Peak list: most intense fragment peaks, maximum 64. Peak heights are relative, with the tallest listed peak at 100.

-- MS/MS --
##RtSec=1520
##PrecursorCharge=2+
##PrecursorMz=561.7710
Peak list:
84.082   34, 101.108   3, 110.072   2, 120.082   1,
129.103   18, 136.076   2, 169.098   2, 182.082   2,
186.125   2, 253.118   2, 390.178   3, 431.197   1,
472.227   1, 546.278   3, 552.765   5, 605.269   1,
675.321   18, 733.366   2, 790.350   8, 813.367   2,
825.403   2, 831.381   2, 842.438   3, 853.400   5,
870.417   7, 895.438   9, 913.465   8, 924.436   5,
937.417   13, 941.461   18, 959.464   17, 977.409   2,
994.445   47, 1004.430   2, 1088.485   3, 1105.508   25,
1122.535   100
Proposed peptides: {"KGFDERHAY": "99%"}
PTMs: none
Precursor error: +1.8 ppm
Bonds covered: 8 of 8
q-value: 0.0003
Order not shown by the fragments: none
Peak assignments:
- 182.082: y_1
- 253.118: y_2
- 390.178: y_3
- 546.278: y_4
- 675.321: y_5
- 790.350: y_6
- 937.417: y_7
- 994.445: y_8
- 186.125: b_2
- 733.366: b_6
- 870.417: b_7
- 941.461: b_8
- 977.409: y_8-NH3
- 169.098: b_2-NH3
- 431.197: b_4-NH3
- 853.400: b_7-NH3
- 924.436: b_8-NH3
- 101.108: a_1
- 913.465: a_8
- 552.765: prec-H2O 2+
- 1122.535: prec
- 84.082: imm(K-NH3)
- 110.072: imm(H)
- 120.082: imm(F)
- 136.076: imm(Y)

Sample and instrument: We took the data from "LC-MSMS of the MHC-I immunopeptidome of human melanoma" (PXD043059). The sample originates from Homo sapiens. Sample conditions: extract: MHC class I immunoprecipitated peptides. Digestion: none; peptides measured without protease treatment. Instrument for these spectra: orbitrap.